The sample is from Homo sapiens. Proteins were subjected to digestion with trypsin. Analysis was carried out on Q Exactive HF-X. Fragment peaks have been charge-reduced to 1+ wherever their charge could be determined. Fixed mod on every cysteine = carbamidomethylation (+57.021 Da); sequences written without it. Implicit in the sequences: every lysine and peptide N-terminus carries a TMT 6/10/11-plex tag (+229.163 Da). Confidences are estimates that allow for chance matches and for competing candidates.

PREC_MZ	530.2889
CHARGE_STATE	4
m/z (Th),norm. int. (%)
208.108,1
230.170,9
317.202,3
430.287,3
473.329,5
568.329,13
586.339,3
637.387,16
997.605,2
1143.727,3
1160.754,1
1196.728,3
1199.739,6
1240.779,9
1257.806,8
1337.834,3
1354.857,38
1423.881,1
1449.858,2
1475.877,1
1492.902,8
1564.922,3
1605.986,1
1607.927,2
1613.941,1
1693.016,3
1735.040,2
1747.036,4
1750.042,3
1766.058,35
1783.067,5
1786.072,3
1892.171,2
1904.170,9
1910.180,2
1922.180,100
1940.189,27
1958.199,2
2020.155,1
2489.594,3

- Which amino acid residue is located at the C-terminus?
  K, lysine.

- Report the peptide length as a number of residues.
  A total of 12 residues.

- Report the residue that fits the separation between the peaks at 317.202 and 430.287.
  Here the gap is 113.085, a match for leucine or isoleucine (L/I) with its residue mass of 113.084.

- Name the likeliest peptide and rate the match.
  SLS(+79.97)S(+79.97)PPSSKRPK (prob. 98%)

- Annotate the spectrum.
  y(8) = 1354.86; y(7)-NH3 = 1240.78; intact tag = 230.17; y(7) = 1257.81; y(2) = 473.33; y(6)-NH3 = 1143.73; b(1) = 317.20; y(8)-NH3 = 1337.83; b(2) = 430.29; y(9)-H3PO4 = 1423.88; y(6) = 1160.75

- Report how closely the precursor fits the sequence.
  The deviation from the calculated m/z of 530.2887 is +0.4 ppm.